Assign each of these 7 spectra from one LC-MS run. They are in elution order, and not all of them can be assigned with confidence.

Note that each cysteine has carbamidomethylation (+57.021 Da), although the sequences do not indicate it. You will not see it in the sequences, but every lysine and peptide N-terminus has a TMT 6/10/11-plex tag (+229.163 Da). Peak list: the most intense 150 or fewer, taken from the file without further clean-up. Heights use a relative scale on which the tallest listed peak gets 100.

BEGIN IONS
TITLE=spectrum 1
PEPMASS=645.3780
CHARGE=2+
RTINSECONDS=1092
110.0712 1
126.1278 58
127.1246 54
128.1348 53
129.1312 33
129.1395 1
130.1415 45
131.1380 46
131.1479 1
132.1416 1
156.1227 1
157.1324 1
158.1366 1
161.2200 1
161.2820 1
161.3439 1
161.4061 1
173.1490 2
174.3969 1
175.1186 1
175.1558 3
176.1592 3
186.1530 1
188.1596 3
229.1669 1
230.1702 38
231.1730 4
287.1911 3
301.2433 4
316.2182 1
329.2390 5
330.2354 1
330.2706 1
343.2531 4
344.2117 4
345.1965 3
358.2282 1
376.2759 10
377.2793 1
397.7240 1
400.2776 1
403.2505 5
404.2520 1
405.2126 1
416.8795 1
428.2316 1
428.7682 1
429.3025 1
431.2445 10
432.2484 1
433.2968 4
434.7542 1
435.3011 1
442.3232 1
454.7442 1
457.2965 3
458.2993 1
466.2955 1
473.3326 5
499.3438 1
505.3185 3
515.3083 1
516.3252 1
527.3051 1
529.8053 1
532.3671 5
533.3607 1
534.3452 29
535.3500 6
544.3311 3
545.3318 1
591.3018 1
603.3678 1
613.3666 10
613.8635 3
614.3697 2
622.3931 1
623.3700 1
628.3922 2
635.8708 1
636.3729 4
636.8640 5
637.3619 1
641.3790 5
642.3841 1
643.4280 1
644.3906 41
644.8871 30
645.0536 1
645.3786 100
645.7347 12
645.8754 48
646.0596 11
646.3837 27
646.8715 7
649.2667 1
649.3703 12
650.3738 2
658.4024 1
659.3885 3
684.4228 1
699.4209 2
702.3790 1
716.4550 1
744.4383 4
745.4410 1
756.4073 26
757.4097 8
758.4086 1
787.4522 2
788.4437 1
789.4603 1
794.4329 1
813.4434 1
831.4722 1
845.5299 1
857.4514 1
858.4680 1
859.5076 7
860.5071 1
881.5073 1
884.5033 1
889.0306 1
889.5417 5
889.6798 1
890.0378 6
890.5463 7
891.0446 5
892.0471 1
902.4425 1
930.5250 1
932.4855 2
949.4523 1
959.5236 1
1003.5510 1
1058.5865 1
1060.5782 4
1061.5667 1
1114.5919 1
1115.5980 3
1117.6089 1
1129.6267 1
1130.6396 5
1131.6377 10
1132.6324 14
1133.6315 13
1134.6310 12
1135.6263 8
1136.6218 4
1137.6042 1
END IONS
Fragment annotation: y1 = 376.2759, y2 = 433.2968, y3 = 534.3452, y4 = 649.3703, y6 = 859.5076, y8 = 1003.5510, b1 = 287.1911, b2 = 344.2117, b3 = 431.2445, b5 = 641.3790, b6 = 756.4073, b7 = 857.4514, y5-H2O = 744.4383, b5-H2O = 623.3700, a2 = 316.2182, a3 = 403.2505, p-H2O^2 = 636.3729, p-NH3^2 = 636.8640, p^2 = 645.3786, tag ion = 230.1702, reporter ion = 126.1278, reporter ion = 127.1246, reporter ion = 128.1348, reporter ion = 129.1312, reporter ion = 129.1395, reporter ion = 130.1415, reporter ion = 131.1380, reporter ion = 131.1479, reporter ion iso1 = 132.1416, tag ion iso1 = 231.1730, y1 iso1 = 377.2793, a3 iso1 = 404.2520, b3 iso1 = 432.2484, y3 iso1 = 535.3500, p-NH3^2 iso1 = 637.3619, b5 iso1 = 642.3841, p^2 iso1 = 645.8754, y4 iso1 = 650.3738, y5-H2O iso1 = 745.4410, b6 iso1 = 757.4097, b6 iso2 = 758.4086, y6 iso1 = 860.5071
Potential peptides: {"GGSPLN(+0.98)TGK": "almost certain"}

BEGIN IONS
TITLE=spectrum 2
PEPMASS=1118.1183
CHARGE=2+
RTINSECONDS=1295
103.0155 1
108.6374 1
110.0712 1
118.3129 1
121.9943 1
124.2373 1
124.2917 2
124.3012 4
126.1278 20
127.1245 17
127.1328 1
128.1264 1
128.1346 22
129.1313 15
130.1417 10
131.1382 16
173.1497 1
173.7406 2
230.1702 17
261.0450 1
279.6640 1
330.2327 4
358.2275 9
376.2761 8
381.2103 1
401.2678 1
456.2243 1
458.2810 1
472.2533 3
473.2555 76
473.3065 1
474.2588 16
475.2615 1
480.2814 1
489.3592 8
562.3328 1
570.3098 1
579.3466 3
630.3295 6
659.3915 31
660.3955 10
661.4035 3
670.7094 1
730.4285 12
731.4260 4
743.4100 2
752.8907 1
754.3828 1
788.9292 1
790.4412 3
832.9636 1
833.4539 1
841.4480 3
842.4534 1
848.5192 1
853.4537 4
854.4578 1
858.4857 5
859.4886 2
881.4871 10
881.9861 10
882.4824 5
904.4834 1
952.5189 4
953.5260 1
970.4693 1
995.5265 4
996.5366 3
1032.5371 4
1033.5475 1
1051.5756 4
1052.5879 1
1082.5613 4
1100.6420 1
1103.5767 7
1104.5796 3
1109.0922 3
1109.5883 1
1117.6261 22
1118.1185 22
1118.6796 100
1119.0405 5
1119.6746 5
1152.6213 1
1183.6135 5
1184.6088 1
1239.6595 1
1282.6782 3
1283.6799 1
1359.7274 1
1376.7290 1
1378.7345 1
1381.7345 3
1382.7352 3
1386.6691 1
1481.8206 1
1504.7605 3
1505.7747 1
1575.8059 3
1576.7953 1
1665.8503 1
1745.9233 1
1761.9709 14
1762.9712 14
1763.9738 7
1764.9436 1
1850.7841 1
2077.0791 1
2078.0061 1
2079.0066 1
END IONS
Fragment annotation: y1 = 376.2761, y3 = 562.3328, y4 = 659.3915, y5 = 730.4285, y6 = 858.4857, y7 = 995.5265, y8 = 1082.5613, y9 = 1183.6135, y10 = 1282.6782, y11 = 1381.7345, y14^2 = 832.9636, y15 = 1761.9709, y15^2 = 881.4871, b1 = 358.2275, b2 = 473.2555, b3 = 570.3098, b5 = 754.3828, b6 = 853.4537, b7 = 952.5189, b8 = 1051.5756, b9 = 1152.6213, b10 = 1239.6595, b11 = 1376.7290, b12 = 1504.7605, b12^2 = 752.8907, b13 = 1575.8059, y6-NH3 = 841.4480, b2-NH3 = 456.2243, b11-NH3 = 1359.7274, a1 = 330.2327, p-NH3^2 = 1109.0922, int(PPSV) = 381.2103, int(PPSVV) = 480.2814, int(PPSVVV) = 579.3466, imm H = 110.0712, tag ion = 230.1702, reporter ion = 126.1278, reporter ion = 127.1245, reporter ion = 127.1328, reporter ion = 128.1264, reporter ion = 128.1346, reporter ion = 129.1313, reporter ion = 130.1417, reporter ion = 131.1382, b2 iso1 = 474.2588, b2 iso2 = 475.2615, y4 iso1 = 660.3955, y4 iso2 = 661.4035, y5 iso1 = 731.4260, y6-NH3 iso1 = 842.4534, b6 iso1 = 854.4578, y6 iso1 = 859.4886, y15^2 iso1 = 881.9861, y15^2 iso2 = 882.4824, b7 iso1 = 953.5260, y7 iso1 = 996.5366, b8 iso1 = 1052.5879, p-NH3^2 iso1 = 1109.5883, y9 iso1 = 1184.6088, y10 iso1 = 1283.6799, y11 iso1 = 1382.7352, b12 iso1 = 1505.7747, y15 iso1 = 1762.9712, y15 iso2 = 1763.9738
Potential peptides: {"QDPPSVVVTSHQAPGEK selected as M+1": "almost certain"}

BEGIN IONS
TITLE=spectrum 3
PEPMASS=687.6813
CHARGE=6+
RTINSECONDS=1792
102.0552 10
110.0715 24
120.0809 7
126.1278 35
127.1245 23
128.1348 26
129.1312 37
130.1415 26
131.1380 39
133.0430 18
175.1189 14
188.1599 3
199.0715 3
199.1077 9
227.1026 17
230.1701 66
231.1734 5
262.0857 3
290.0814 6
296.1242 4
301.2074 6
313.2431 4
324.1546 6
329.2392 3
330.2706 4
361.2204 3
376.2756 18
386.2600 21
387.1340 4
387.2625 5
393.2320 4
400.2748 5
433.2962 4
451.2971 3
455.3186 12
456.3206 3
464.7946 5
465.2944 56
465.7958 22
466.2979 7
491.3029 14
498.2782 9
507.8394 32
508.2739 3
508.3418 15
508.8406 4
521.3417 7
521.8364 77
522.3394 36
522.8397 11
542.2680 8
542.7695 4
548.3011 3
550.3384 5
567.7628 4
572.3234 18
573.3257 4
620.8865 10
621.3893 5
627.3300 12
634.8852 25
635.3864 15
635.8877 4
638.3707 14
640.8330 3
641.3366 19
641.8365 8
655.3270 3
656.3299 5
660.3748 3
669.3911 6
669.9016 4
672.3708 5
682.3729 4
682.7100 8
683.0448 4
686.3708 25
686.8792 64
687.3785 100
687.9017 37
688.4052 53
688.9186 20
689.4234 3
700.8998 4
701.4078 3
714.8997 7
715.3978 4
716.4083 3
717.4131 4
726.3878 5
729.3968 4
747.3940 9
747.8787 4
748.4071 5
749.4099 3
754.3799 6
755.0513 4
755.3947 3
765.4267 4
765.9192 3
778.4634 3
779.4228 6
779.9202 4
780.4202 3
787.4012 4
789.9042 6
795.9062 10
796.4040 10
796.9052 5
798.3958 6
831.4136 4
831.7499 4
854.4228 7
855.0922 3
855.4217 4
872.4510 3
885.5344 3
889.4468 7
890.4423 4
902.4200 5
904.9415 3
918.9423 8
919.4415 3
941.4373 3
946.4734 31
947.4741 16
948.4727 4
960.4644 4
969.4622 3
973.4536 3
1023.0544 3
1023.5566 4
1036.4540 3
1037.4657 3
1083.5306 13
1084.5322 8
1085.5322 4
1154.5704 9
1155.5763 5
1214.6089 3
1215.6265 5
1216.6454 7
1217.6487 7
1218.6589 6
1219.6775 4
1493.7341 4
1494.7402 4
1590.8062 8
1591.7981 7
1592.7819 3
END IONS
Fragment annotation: y1 = 175.1189, y3 = 361.2204, y4 = 498.2782, y6 = 726.3878, y7 = 889.4468, y8 = 946.4734, y9 = 1083.5306, y9^2 = 542.2680, y10 = 1154.5704, y13 = 1493.7341, y14 = 1590.8062, y14^2 = 795.9062, y16^2 = 1023.0544, y16^3 = 682.3729, y20^3 = 831.4136, y21^3 = 855.0922, b1 = 301.2074, b2 = 400.2748, b4 = 572.3234, b5^2 = 465.2944, b6^2 = 521.8364, b8^2 = 634.8852, b9^2 = 714.8997, b10^2 = 779.4228, b12^2 = 872.4510, y14-NH3^2 = 787.4012, int(PE-CO) = 199.1077, int(PE) = 227.1026, int(EC-CO) = 262.0857, int(EC) = 290.0814, int(PPE) = 324.1546, int(PEC) = 387.1340, int(PK) = 455.3186, int(PPEIA) = 508.2739, int(GCPK) = 672.3708, int(PKPPE) = 778.4634, imm E = 102.0552, imm H = 110.0715, imm C(cam) = 133.0430, tag ion = 230.1701, reporter ion = 126.1278, reporter ion = 127.1245, reporter ion = 128.1348, reporter ion = 129.1312, reporter ion = 130.1415, reporter ion = 131.1380, tag ion iso1 = 231.1734, int(PK) iso1 = 456.3206, b5^2 iso1 = 465.7958, b5^2 iso2 = 466.2979, b6^2 iso1 = 522.3394, b6^2 iso2 = 522.8397, y9^2 iso1 = 542.7695, b4 iso1 = 573.3257, b8^2 iso1 = 635.3864, b8^2 iso2 = 635.8877, y16^3 iso1 = 682.7100, y16^3 iso2 = 683.0448, b9^2 iso1 = 715.3978, b10^2 iso1 = 779.9202, b10^2 iso2 = 780.4202, y14^2 iso1 = 796.4040, y14^2 iso2 = 796.9052, y20^3 iso1 = 831.7499, y21^3 iso1 = 855.4217, y7 iso1 = 890.4423, y8 iso1 = 947.4741, y8 iso2 = 948.4727, y16^2 iso1 = 1023.5566, y9 iso1 = 1084.5322, y9 iso2 = 1085.5322, y10 iso1 = 1155.5763, y13 iso1 = 1494.7402, y14 iso1 = 1591.7981
Potential peptides: {"AVGDKLPECEADDGCPKPPEIAHGYVEHSVR selected as M+1": "highly likely"}

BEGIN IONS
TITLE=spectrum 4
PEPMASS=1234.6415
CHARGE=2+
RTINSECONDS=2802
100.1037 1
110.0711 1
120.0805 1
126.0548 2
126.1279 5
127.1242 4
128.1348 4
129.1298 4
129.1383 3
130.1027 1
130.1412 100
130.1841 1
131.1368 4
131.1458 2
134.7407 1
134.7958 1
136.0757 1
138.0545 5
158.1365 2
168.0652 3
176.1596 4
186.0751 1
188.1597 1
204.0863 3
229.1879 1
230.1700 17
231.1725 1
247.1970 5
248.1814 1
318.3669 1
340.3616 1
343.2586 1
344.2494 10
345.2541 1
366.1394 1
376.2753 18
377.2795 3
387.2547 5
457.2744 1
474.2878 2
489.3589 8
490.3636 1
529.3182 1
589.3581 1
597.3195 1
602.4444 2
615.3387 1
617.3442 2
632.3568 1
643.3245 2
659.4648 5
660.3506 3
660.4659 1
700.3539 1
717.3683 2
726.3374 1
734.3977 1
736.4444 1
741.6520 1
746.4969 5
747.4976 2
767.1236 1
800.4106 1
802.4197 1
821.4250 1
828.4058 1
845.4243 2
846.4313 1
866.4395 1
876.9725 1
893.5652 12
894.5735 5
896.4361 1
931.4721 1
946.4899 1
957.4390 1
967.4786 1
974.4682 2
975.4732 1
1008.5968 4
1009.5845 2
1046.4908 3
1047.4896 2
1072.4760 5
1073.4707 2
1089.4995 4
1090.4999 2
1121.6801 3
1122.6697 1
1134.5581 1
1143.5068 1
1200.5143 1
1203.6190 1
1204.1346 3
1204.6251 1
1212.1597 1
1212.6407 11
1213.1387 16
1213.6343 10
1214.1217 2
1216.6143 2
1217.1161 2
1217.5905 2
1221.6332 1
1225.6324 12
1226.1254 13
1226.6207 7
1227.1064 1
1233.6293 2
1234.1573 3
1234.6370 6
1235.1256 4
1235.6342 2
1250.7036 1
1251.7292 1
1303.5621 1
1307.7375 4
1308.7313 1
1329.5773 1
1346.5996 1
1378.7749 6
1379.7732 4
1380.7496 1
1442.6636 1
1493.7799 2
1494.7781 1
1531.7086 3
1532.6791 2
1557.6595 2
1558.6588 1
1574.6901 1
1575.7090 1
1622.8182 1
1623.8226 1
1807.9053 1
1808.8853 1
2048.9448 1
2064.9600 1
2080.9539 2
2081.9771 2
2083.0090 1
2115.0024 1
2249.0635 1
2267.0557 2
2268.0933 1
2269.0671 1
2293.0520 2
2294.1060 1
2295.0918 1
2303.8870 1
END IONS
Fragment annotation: y1 = 376.2753, y2 = 489.3589, y3 = 602.4444, y4 = 659.4648, y5 = 746.4969, y6 = 893.5652, y7 = 1008.5968, y8 = 1121.6801, y9 = 1250.7036, y10 = 1307.7375, y11 = 1378.7749, y12 = 1493.7799, y13 = 1622.8182, y15 = 1808.8853, b6 = 845.4243, b7 = 974.4682, b8 = 1089.4995, b11 = 1346.5996, b13 = 1574.6901, b18^2 = 1046.4908, y9-NH3^2 = 617.3442, y15-NH3^2 = 896.4361, y18-NH3 = 2064.9600, b6-NH3 = 828.4058, b7-NH3 = 957.4390, b8-NH3 = 1072.4760, b9-NH3 = 1143.5068, b10-NH3 = 1200.5143, b11-NH3 = 1329.5773, b12-NH3 = 1442.6636, b13-NH3 = 1557.6595, p-NH3^2 = 1225.6324, imm F = 120.0805, tag ion = 230.1700, reporter ion = 126.1279, reporter ion = 127.1242, reporter ion = 128.1348, reporter ion = 129.1298, reporter ion = 129.1383, reporter ion = 130.1412, reporter ion = 131.1368, reporter ion = 131.1458, tag ion iso1 = 231.1725, y1 iso1 = 377.2795, y2 iso1 = 490.3636, y4 iso1 = 660.4659, y5 iso1 = 747.4976, b6 iso1 = 846.4313, y6 iso1 = 894.5735, b7 iso1 = 975.4732, b8-NH3 iso1 = 1073.4707, b8 iso1 = 1090.4999, p-NH3^2 iso1 = 1226.1254, p-NH3^2 iso2 = 1226.6207, y10 iso1 = 1308.7313, y11 iso1 = 1379.7732, y12 iso1 = 1494.7781, b13-NH3 iso1 = 1558.6588, y13 iso1 = 1623.8226
Potential peptides: {"RSGEGQ(+0.98)EDAGELDFSGLLK selected as M+1": "highly likely"}

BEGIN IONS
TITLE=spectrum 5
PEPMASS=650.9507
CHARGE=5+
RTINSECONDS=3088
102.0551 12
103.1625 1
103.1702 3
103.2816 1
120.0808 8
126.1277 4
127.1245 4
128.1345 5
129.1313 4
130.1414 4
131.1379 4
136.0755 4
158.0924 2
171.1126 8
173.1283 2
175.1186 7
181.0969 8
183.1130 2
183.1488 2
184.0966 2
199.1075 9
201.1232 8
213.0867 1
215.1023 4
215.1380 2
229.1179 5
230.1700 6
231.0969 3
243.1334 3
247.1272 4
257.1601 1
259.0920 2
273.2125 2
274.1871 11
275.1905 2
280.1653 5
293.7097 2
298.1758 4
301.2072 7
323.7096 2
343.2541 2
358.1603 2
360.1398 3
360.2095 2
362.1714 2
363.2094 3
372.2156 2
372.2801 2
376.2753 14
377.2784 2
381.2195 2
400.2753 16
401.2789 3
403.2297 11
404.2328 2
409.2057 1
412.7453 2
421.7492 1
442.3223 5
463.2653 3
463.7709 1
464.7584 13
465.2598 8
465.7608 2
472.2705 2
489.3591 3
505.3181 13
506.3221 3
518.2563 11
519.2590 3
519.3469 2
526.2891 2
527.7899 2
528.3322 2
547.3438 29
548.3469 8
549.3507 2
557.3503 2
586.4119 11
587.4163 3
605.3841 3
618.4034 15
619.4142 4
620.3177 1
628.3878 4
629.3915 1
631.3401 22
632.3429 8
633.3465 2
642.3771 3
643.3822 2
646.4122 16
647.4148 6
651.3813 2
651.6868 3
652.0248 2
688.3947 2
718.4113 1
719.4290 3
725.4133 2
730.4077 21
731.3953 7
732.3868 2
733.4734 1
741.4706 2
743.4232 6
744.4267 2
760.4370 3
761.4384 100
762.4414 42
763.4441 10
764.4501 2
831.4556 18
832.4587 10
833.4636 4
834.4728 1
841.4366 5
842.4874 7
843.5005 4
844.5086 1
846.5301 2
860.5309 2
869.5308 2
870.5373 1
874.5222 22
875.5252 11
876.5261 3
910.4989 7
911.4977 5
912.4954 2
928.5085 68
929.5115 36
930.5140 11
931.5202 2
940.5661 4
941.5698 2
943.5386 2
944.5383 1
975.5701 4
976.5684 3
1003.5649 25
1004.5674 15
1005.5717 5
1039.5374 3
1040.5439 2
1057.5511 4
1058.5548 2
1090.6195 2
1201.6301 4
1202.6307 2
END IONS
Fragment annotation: y1 = 376.2753, y2 = 489.3591, y3 = 586.4119, y3^2 = 293.7097, y4 = 733.4734, b1 = 343.2541, b2 = 442.3223, b3 = 605.3841, b4 = 719.4290, imm E = 102.0551, imm F = 120.0808, imm Y = 136.0755, tag ion = 230.1700, reporter ion = 126.1277, reporter ion = 127.1245, reporter ion = 128.1345, reporter ion = 129.1313, reporter ion = 130.1414, reporter ion = 131.1379, y1 iso1 = 377.2784, y3 iso1 = 587.4163
Potential peptides: {"IVYNNADGTEINEVEVDPITTFPLK selected as M+1": "about even", "IVYNNADGTEIN(+0.98)EVEVDPITTFPLK": "less likely", "IVYNN(+0.98)ADGTEINEVEVDPITTFPLK": "less likely"}

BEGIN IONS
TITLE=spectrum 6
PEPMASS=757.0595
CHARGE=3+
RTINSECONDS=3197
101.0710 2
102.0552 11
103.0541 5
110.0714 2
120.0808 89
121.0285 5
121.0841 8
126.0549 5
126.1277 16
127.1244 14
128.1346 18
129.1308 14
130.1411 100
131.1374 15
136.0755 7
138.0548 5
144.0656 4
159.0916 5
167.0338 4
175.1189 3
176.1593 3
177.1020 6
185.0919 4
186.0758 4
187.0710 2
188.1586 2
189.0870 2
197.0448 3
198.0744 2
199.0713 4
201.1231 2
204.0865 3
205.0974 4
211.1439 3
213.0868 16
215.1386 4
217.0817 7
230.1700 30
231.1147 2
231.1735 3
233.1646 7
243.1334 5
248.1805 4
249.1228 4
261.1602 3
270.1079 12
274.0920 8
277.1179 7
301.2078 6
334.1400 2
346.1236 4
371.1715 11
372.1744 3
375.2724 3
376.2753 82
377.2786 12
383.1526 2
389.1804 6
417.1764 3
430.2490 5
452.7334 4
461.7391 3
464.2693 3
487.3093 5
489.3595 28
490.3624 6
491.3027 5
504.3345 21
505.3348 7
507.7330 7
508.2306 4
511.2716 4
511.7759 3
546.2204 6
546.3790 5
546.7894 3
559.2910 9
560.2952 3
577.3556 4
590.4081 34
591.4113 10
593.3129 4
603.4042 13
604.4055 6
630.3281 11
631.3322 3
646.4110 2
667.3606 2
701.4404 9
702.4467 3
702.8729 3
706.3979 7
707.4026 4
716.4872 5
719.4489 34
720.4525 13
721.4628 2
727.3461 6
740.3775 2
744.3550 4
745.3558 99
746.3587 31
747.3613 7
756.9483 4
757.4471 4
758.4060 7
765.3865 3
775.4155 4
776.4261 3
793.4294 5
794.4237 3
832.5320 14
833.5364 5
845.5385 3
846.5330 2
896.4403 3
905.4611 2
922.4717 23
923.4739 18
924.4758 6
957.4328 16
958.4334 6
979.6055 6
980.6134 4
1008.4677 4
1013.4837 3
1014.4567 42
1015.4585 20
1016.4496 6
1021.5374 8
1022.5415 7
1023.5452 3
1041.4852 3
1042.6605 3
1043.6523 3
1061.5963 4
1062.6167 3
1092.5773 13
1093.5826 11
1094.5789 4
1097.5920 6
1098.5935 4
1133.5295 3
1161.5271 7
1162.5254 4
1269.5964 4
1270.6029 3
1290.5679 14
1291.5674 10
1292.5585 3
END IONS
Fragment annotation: y1 = 376.2753, y2 = 489.3595, y3 = 590.4081, y4 = 719.4489, y5 = 832.5320, y6 = 979.6055, b1 = 301.2078, b2 = 430.2490, b3 = 559.2910, b4 = 630.3281, b5 = 745.3558, b7 = 957.4328, b8 = 1014.4567, b9 = 1161.5271, b10 = 1290.5679, y4-H2O = 701.4404, b5-H2O = 727.3461, a9 = 1133.5295, int(GF-CO) = 177.1020, int(DP-CO) = 185.0919, int(AD) = 187.0710, int(GF) = 205.0974, int(DP) = 213.0868, int(TL) = 215.1386, int(FL-CO) = 233.1646, int(LE) = 243.1334, int(FE-CO) = 249.1228, int(FL) = 261.1602, int(PDG) = 270.1079, int(FE) = 277.1179, int(GFE) = 334.1400, int(PDGF) = 417.1764, int(PDGFE) = 546.2204, imm E = 102.0552, imm F = 120.0808, tag ion = 230.1700, reporter ion = 126.1277, reporter ion = 127.1244, reporter ion = 128.1346, reporter ion = 129.1308, reporter ion = 130.1411, reporter ion = 131.1374, imm F iso1 = 121.0841, tag ion iso1 = 231.1735, y1 iso1 = 377.2786, y2 iso1 = 490.3624, b3 iso1 = 560.2952, y3 iso1 = 591.4113, b4 iso1 = 631.3322, y4-H2O iso1 = 702.4467, y4 iso1 = 720.4525, b5 iso1 = 746.3587, b5 iso2 = 747.3613, y5 iso1 = 833.5364, b7 iso1 = 958.4334, y6 iso1 = 980.6134, b8 iso1 = 1015.4585, b9 iso1 = 1162.5254, b10 iso1 = 1291.5674
Potential peptides: {"AEEADPDGFEFLETLK": "almost certain"}

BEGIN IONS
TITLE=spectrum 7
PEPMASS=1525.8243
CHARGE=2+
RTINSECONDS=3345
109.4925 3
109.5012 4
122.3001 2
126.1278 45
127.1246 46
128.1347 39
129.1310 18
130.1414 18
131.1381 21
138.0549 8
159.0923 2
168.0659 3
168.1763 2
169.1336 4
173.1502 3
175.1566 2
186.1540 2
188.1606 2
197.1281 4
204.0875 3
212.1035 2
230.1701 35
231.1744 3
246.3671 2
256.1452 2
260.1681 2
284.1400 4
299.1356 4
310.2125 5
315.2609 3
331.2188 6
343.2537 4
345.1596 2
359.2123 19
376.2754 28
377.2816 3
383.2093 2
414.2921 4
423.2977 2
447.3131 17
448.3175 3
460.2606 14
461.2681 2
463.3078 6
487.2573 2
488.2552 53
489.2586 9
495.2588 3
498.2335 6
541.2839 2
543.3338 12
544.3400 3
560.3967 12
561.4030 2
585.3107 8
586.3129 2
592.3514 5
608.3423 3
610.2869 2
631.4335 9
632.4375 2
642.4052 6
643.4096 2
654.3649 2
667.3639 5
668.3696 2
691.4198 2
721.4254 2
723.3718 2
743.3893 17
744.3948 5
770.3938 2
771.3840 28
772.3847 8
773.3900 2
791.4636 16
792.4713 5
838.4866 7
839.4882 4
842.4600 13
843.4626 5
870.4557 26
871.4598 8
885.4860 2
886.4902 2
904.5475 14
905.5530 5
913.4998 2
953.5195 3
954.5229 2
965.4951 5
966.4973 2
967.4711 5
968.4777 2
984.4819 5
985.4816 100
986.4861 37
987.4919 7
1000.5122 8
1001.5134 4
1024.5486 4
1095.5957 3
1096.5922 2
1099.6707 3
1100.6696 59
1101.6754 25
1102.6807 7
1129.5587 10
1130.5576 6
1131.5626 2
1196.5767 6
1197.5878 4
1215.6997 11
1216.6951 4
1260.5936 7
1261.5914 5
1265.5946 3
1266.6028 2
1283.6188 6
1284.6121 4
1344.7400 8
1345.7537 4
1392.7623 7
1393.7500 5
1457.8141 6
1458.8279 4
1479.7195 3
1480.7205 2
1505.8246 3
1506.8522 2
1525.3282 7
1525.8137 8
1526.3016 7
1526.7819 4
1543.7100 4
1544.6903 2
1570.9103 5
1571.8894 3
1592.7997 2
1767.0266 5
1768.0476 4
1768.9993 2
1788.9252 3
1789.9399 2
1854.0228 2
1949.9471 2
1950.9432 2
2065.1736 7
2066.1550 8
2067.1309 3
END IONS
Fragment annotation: y1 = 376.2754, y2 = 447.3131, y3 = 560.3967, y4 = 631.4335, y5 = 791.4636, y6 = 904.5475, y8 = 1100.6696, y9 = 1215.6997, y10 = 1344.7400, y11 = 1457.8141, y12 = 1570.9103, y14 = 1767.0266, b1 = 359.2123, b2 = 488.2552, b3 = 585.3107, b4 = 771.3840, b5 = 870.4557, b6 = 985.4816, b8 = 1196.5767, b9 = 1283.6188, b11 = 1479.7195, b6-H2O = 967.4711, b9-H2O = 1265.5946, a1 = 331.2188, a2 = 460.2606, a4 = 743.3893, a5 = 842.4600, p^2 = 1525.3282, int(PV-CO) = 169.1336, int(PV) = 197.1281, int(PN) = 212.1035, int(PW-CO) = 256.1452, int(PW) = 284.1400, int(PNS) = 299.1356, int(PVL) = 310.2125, int(LCA) = 345.1596, int(PWV) = 383.2093, int(PVLL) = 423.2977, int(PNSPV) = 495.2588, int(PWVD) = 498.2335, int(PVLCA) = 541.2839, int(PNSPVL) = 608.3423, int(PVLCAL) = 654.3649, int(PVLLED) = 667.3639, imm W = 159.0923, tag ion = 230.1701, reporter ion = 126.1278, reporter ion = 127.1246, reporter ion = 128.1347, reporter ion = 129.1310, reporter ion = 130.1414, reporter ion = 131.1381, tag ion iso1 = 231.1744, y1 iso1 = 377.2816, y2 iso1 = 448.3175, a2 iso1 = 461.2681, b2 iso1 = 489.2586, y3 iso1 = 561.4030, b3 iso1 = 586.3129, y4 iso1 = 632.4375, int(PVLLED) iso1 = 668.3696, a4 iso1 = 744.3948, b4 iso1 = 772.3847, b4 iso2 = 773.3900, y5 iso1 = 792.4713, a5 iso1 = 843.4626, b5 iso1 = 871.4598, y6 iso1 = 905.5530, b6-H2O iso1 = 968.4777, b6 iso1 = 986.4861, b6 iso2 = 987.4919, y8 iso1 = 1101.6754, y8 iso2 = 1102.6807, b8 iso1 = 1197.5878, y9 iso1 = 1216.6951, b9-H2O iso1 = 1266.6028, b9 iso1 = 1284.6121, y10 iso1 = 1345.7537, y11 iso1 = 1458.8279, b11 iso1 = 1480.7205
Potential peptides: {"EEPWVDPNSPVLLEDPVLCALAK selected as M+1": "almost certain"}

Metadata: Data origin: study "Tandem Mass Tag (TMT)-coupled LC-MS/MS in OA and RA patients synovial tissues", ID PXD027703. Derived from Homo sapiens. Quantitative proteomics comparing synovial tissue from rheumatoid arthritis and osteoarthritis patients undergoing joint replacement. Patient samples were pooled into three groups per disease, TMT-labelled, combined into one multiplex and fractionated by high pH reversed phase; each run is one fraction of the mixed sample. Conditions of this sample: run type: fraction series; material: synovial tissue; mixed groups: rheumatoid arthritis pools and osteoarthritis pools; extract: high pH reversed-phase peptide fraction. enzyme=trypsin. Instrument = Q Exactive; fragmentation = HCD.